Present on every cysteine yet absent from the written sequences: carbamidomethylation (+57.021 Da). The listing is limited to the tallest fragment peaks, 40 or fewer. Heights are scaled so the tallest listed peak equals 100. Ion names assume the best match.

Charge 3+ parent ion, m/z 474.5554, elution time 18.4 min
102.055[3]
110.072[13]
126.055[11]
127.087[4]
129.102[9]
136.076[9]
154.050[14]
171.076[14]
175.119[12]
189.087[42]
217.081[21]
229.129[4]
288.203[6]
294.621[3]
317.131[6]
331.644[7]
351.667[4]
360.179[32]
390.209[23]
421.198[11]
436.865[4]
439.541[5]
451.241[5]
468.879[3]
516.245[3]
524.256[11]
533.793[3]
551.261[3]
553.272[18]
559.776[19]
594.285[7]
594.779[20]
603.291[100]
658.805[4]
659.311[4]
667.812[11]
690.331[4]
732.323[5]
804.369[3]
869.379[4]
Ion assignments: 175.119 is y1 | 390.209 is y4 | 553.272 is y5 | 690.331 is y6 | 804.369 is y7 | 524.256 is y9²⁺ | 559.776 is y10²⁺ | 603.291 is y11²⁺ | 667.812 is y12²⁺ | 217.081 is b2 | 732.323 is b7 | 869.379 is b8 | 229.129 is y2-NH3 | 551.261 is y10-NH3²⁺ | 594.285 is y11-H2O²⁺ | 594.779 is y11-NH3²⁺ | 658.805 is y12-H2O²⁺ | 189.087 is a2 | 468.879 is prec-NH3³⁺ | 102.055 is imm E | 110.072 is imm H | 136.076 is imm Y | 659.311 is y12-H2O²⁺ iso1
Best candidate: SESASRNHYGSAR 99%
Modified residues: none
Monoisotopic mass: 1420.6444 Da
Backbone bonds with an ion: 9 of 12
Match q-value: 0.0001
Precursor neutral mass: 1420.644 Da
Residues the ladder does not order: S5-R6, G10-A12

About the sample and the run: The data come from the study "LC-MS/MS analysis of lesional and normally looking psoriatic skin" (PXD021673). The sample under study is from Homo sapiens. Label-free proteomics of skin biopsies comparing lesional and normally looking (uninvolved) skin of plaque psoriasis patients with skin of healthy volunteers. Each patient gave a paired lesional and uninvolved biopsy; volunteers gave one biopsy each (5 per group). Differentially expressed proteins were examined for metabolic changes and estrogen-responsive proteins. Recorded for this sample: material: healthy skin; clinical group: healthy volunteer. Protease used: trypsin. Setup: Q Exactive, HCD.